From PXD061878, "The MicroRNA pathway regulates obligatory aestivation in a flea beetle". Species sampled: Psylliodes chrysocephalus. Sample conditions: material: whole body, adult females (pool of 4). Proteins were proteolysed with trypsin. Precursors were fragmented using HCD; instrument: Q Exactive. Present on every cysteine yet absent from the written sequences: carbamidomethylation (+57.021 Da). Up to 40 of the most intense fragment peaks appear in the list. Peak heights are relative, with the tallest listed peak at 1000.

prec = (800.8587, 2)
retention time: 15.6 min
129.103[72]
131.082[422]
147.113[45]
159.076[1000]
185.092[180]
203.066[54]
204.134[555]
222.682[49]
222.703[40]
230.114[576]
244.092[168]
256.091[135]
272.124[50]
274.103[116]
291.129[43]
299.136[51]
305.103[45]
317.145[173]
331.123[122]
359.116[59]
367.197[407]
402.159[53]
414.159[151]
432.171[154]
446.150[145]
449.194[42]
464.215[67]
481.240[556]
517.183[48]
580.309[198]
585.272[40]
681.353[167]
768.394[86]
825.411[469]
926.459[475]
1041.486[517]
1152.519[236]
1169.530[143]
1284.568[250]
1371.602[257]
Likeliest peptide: SAASDQDTGSTVNYGK, 99%
Modified residues: none; Theoretical neutral mass: 1599.7013 Da; Precursor mass error: +1.0 ppm; Bonds covered: 14 of 15; Source protein: SHSP domain-containing protein (PSYICH_LOCUS12577, A0A9P0D5B1); Protein positions: 61-76; Organism: Psylliodes chrysocephalus
Ions assigned:
| m/z | ion |
|---|---|
| 147.113 | y1 |
| 204.134 | y2 |
| 367.197 | y3 |
| 481.240 | y4 |
| 580.309 | y5 |
| 681.353 | y6 |
| 768.394 | y7 |
| 825.411 | y8 |
| 926.459 | y9 |
| 1041.486 | y10 |
| 585.272 | y11++ |
| 1284.568 | y12 |
| 1371.602 | y13 |
| 159.076 | b2 |
| 230.114 | b3 |
| 317.145 | b4 |
| 432.171 | b5 |
| 129.103 | y1-H2O |
| 464.215 | y4-NH3 |
| 1152.519 | y11-NH3 |
| 299.136 | b4-H2O |
| 414.159 | b5-H2O |
| 131.082 | a2 |
| 203.066 | int SD |
| 244.092 | int DQ |
| 256.091 | int ASD-H2O |
| 274.103 | int ASD |
| 331.123 | int SDQ |
| 402.159 | int ASDQ |
| 446.150 | int SDQD |